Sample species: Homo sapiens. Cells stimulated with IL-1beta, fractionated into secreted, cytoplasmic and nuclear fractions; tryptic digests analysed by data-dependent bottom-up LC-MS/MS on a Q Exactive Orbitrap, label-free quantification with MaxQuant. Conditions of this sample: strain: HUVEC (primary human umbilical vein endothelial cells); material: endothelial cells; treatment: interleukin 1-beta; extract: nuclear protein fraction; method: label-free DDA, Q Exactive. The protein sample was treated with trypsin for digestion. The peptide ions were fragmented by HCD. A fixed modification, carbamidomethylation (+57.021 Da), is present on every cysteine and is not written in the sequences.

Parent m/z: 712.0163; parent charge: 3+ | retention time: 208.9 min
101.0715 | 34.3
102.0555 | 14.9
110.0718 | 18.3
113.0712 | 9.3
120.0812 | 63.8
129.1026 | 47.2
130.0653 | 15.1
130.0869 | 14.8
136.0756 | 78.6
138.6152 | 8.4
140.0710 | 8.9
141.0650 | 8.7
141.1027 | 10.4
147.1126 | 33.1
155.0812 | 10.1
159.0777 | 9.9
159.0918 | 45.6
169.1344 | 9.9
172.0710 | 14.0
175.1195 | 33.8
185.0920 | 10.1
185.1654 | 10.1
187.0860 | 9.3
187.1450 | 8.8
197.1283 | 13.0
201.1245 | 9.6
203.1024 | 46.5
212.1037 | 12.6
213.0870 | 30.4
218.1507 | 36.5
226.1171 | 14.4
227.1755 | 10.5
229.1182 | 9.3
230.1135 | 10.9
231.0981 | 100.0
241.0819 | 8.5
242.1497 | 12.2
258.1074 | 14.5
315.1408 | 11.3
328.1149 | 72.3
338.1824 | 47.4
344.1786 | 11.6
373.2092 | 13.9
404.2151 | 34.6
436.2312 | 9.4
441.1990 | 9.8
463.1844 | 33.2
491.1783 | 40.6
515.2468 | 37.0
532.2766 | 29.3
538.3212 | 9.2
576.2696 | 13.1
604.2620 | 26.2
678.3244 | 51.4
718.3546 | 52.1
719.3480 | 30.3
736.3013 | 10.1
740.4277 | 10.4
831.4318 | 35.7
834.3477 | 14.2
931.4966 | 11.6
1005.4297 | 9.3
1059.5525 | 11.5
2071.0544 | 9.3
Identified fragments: y1 +K (147.1126), y2 +A (218.1507), y4 +GE (404.2151), y5 +Q (532.2766), y6 +W (718.3546), y7 +I (831.4318), y9 +EV (1059.5525), b2 +TE (231.0981), b3 +L (344.1786), b7 (834.3477), y1-H2O (129.1026), y1-NH3 (130.0869), y2-NH3 (201.1245), y5-NH3 (515.2468), b2-H2O (213.0870), a2 (203.1024), internal EV (229.1182), internal QE-CO (230.1135), internal IQ (242.1497), internal QE (258.1074), internal PDD (328.1149), internal LPDD (441.1990), internal PDDY (491.1783), internal PDDYI (604.2620), imm(Q) (101.0715), imm(E) (102.0555), imm(Y) (136.0756), imm(W) (159.0918)
Match: TELPDDYIQEVIWQGEAK
Estimated confidence: secure, 99%
Monoisotopic mass: 2133.0266 Da
Precursor mass error: +0.2 ppm
Explained intensity: 61%
Bond coverage: 10 of 17
Protein match: Zinc finger protein 618 (ZNF618, Q5T7W0)
Protein positions: 64-81
Precursor neutral mass: 2133.027 Da
Stretches of unproven order: T1-E2, P4-Y7, I8-Q9, E10-V11, G15-E16